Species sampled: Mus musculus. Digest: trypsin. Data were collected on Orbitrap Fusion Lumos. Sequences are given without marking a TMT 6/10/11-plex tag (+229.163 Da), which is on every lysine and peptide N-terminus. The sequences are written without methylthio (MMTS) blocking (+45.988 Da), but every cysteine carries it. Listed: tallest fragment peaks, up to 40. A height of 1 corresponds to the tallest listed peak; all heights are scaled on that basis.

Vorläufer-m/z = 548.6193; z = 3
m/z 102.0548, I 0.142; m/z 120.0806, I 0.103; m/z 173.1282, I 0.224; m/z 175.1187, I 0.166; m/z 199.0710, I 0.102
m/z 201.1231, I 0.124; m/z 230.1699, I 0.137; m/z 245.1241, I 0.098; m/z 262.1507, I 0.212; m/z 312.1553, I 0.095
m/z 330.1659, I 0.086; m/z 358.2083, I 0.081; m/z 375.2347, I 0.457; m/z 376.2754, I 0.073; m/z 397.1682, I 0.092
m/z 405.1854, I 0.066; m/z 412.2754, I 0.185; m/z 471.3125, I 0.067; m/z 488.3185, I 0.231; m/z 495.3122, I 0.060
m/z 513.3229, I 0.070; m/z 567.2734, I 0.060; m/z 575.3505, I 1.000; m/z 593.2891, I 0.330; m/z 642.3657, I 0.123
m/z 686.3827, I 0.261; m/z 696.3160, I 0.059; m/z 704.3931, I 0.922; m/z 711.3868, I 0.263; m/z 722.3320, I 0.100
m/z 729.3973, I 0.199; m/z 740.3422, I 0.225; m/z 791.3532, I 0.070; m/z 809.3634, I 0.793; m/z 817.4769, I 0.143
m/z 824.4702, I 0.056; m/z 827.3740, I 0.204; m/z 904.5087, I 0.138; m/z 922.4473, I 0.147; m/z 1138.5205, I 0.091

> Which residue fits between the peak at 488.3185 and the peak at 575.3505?
The two peaks differ by 87.0320; this matches serine (S), residue mass 87.0320.

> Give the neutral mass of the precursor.
The m/z less the proton mass (1.00728), all multiplied by 3, is 1642.836 Da.

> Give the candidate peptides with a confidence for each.
S[Phospho]LTESLESILSR
How sure: 99%

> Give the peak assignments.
{"102.05": "E immonium", "173.13": "SL-28 internal", "175.12": "y_1", "201.12": "SL internal", "230.17": "intact tag", "245.12": "y_2-17", "262.15": "y_2", "312.16": "ESL-18 internal", "330.17": "ESL internal", "358.21": "y_3-17", "375.23": "y_3", "397.17": "b_1", "412.28": "b_2-98", "488.32": "y_4", "513.32": "b_3-98", "575.35": "y_5", "593.29": "b_3-18", "642.37": "b_4-98", "686.38": "y_6-18", "704.39": "y_6", "722.33": "b_4-18", "729.40": "b_5-98", "740.34": "b_4", "809.36": "b_5-18", "817.48": "y_7", "827.37": "b_5", "904.51": "y_8", "922.45": "b_6-18", "1138.52": "b_8-18"}